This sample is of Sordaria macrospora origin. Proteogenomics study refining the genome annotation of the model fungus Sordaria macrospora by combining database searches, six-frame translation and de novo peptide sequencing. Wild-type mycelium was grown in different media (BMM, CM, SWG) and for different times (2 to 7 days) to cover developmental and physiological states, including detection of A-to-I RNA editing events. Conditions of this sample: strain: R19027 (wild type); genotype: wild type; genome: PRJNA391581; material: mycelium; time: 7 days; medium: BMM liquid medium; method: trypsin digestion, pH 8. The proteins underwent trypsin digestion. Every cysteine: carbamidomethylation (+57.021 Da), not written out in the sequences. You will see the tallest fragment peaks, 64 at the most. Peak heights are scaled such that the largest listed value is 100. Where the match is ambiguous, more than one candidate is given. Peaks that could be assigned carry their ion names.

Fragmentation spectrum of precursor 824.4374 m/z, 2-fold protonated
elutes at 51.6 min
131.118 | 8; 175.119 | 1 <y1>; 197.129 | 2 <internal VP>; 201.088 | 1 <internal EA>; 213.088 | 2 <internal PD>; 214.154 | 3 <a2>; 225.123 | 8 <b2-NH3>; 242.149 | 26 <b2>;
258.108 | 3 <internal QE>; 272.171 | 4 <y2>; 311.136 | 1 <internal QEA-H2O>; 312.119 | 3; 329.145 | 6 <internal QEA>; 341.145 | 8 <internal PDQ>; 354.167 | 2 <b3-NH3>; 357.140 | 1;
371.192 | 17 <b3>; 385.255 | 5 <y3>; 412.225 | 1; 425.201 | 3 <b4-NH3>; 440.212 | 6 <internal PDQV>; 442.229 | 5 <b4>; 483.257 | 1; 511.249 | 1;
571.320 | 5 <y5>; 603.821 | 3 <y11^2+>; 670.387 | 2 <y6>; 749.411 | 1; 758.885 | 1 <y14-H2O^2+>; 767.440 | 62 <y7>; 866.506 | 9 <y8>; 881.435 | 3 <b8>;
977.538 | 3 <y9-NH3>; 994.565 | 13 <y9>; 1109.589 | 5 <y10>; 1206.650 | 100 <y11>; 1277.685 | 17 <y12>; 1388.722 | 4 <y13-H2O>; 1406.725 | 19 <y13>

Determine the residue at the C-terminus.
It is arginine (R).

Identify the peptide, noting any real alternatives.
LQEAPDQVPVGELPR 0.99

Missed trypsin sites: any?
Zero.

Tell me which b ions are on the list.
b2, b3, b4 and b8.

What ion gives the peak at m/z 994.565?
Ion y9 is the peak at m/z 994.565: the last 9 residues (QVPVGELPR), charge 1+.

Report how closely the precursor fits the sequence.
The deviation from the calculated m/z of 824.4387 is -1.5 ppm.